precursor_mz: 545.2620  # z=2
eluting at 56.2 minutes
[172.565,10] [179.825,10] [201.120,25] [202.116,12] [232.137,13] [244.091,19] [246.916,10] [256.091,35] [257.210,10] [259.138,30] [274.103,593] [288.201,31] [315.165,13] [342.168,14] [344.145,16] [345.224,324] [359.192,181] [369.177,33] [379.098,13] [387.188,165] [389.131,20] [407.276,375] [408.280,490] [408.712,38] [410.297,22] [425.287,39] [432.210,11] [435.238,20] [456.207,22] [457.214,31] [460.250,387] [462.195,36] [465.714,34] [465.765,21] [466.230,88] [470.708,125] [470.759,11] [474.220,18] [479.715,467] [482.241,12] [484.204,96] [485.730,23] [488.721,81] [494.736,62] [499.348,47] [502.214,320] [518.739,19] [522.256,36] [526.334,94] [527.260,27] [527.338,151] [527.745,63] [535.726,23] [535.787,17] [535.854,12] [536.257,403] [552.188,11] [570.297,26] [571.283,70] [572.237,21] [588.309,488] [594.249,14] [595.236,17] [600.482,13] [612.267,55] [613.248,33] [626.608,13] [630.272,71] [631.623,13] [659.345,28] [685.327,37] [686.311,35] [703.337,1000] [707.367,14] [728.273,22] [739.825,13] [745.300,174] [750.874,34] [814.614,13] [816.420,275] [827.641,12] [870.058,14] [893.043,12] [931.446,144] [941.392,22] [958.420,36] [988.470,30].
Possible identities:
1. TGDLDQDGRI - 99%
Calculated monoisotopic mass: 1088.5098 Da; Order taken from the database: none
Labelled peaks: {"703.337": "y6", "274.103": "b3", "588.309": "y5", "479.715": "b9 2+", "536.257": "precursor-H2O 2+", "460.250": "y4", "345.224": "y3", "502.214": "b5", "816.420": "y7", "359.192": "a4", "745.300": "b7", "387.188": "b4", "931.446": "y8", "470.708": "b9-H2O 2+", "484.204": "b5-H2O", "466.230": "y8 2+", "630.272": "b6", "571.283": "y5-NH3", "494.736": "y9 2+", "612.267": "b6-H2O", "408.712": "y7 2+", "685.327": "y6-H2O", "958.420": "b9", "686.311": "y6-NH3", "256.091": "b3-H2O", "613.248": "b6-NH3", "369.177": "b4-H2O", "457.214": "internal QDGR", "288.201": "y2", "988.470": "y9", "570.297": "y5-H2O", "485.730": "y9-H2O 2+", "941.392": "b9-NH3", "728.273": "b7-NH3", "244.091": "internal DQ", "474.220": "a5", "344.145": "internal DLD"}

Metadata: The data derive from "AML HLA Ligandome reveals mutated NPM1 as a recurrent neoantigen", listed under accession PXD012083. The sample was sourced from Homo sapiens. The sample: material: peripheral blood mononuclear cells; clinical group: acute myeloid leukemia; extract: HLA-bound peptides (immunoprecipitation). The samples were not digested with a protease. Fragmentation = CID.